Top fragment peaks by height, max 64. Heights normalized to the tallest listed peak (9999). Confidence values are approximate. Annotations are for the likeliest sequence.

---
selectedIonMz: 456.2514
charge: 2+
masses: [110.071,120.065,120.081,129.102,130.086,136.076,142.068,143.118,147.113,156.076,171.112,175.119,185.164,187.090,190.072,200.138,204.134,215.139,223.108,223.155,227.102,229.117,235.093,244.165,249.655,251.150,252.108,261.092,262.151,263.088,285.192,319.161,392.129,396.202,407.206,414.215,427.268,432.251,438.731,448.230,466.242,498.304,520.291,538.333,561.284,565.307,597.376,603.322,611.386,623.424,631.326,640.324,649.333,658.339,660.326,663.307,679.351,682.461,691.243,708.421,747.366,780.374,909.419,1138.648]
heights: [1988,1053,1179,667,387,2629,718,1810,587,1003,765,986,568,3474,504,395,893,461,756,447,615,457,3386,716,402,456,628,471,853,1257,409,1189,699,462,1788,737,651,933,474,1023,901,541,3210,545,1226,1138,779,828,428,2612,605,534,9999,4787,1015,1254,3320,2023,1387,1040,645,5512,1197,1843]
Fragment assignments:
- y1 +T, 120.065
- b2 +HN, 252.108
- b4 +LT, 466.242
- b5 +V, 565.307
- b6 +N, 679.351
- y2-H2O, 215.139
- b4-H2O, 448.230
- immonium H, 110.071
Proposed peptide: HNLTVNLT
Match probability: 0.80
Close rivals: none of these, probability 0.20
Observed mass: 910.488 Da

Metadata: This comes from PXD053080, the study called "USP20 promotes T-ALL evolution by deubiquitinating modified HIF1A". Organism(s): Homo sapiens. Experimental condition: material: cell lysate immunoprecipitate; genotype: USP20-Flag overexpression; treatment: anti-Flag (USP20-Flag) pull-down. Digested with trypsin. Spectra from Orbitrap Exploris 480. Fragment peaks have been charge-reduced to 1+ wherever their charge could be determined.